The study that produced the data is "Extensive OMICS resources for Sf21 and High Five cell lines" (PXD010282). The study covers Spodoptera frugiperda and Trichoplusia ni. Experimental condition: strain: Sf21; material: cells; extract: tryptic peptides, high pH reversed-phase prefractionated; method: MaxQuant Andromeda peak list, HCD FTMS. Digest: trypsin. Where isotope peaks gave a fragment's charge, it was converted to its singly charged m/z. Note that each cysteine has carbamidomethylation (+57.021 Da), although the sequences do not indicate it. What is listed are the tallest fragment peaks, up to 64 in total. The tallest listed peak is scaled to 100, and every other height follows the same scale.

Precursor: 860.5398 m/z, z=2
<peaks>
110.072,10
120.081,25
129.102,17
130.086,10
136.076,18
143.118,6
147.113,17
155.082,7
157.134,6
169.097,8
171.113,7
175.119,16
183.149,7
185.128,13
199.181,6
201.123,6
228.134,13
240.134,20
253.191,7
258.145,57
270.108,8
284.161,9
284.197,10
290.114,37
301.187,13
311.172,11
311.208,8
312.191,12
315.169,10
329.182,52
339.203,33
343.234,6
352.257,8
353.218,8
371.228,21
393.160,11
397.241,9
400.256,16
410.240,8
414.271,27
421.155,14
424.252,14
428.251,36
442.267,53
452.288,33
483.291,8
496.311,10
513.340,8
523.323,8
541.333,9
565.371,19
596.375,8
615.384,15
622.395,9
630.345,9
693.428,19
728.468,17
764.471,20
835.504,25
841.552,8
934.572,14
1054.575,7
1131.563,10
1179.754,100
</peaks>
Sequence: SGIIAVPAAVILGAAAVVK
P(correct): 0.90
Modifications: none | Formula: C80H142N20O21 | Precursor mass error: -0.5 ppm | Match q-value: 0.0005 | Protein match: NADH dehydrogenase [ubiquinone] 1 alpha subcomplex subunit 11 (LOC118265937, A0A2H1WS21) | Precursor neutral mass: 1719.065 Da | Residues the ladder does not order: S1-I3, P7-V10, G13-V18
Explained peaks:
y1	147.113
y7	615.384
y8	728.468
y9	841.552
y13	1179.754
b3	258.145
b4	371.228
b5	442.267
b6	541.333
y1-H2O	129.102
y1-NH3	130.086
b3-H2O	240.134
b4-H2O	353.218
b5-H2O	424.252
b6-H2O	523.323
a4	343.234
a5	414.271
a6	513.340
int(GII)	284.197
int(AVPA)	339.203
int(PAAVI)	452.288
int(PAAVIL)	565.371